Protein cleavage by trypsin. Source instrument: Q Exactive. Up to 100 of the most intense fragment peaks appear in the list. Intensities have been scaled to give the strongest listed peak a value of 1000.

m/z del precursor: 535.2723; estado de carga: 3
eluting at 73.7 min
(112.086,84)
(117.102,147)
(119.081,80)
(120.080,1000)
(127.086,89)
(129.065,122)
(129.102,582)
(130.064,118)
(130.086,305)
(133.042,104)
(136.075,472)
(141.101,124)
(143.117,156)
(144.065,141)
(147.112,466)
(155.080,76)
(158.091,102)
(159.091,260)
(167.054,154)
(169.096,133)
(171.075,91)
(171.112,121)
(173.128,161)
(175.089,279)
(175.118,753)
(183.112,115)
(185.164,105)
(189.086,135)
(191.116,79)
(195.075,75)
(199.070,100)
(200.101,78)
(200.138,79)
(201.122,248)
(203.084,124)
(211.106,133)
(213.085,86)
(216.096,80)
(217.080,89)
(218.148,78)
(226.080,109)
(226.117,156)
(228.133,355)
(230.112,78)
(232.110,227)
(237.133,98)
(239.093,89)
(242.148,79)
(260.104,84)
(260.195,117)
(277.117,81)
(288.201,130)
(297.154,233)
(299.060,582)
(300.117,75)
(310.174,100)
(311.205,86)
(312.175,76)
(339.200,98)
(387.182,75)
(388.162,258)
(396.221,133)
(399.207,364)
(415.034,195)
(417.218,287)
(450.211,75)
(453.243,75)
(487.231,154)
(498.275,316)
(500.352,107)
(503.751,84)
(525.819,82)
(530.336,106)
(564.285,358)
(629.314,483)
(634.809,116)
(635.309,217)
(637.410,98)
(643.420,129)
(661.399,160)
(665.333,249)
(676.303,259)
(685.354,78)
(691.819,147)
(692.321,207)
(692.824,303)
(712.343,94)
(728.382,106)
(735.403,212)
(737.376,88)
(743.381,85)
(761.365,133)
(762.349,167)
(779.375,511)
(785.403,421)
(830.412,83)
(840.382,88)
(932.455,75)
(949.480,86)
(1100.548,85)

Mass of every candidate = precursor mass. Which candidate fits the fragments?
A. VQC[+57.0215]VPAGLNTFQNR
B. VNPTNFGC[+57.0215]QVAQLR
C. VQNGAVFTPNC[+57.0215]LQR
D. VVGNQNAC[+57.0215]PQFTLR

A
How many b and y ions match? 10 for A, 2 for B, 2 for C and 3 for D.

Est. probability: 99%
What each peak is: 112.086: immonium R-17, 120.080: immonium F, 133.042: immonium C(cam), 158.091: y1-17, 175.118: y1, 200.138: a2, 211.106: b2-17, 226.117: int PAG, 228.133: b2, 242.148: int AGL, 339.200: int PAGL, 388.162: b3, 417.218: y3, 453.243: int PAGLN, 487.231: b4, 564.285: y4, 665.333: y5, 712.343: b7, 761.365: y6-18, 762.349: y6-17, 779.375: y6, 932.455: y8-17, 949.480: y8, 1100.548: y10-17
Looks chimeric with: MAQENGWGVMVSHR (3+), giving 203.084: b2, 312.175: y2, 399.207: y3, 498.275: y4, 629.314: y5, 728.382: y6, 785.403: y7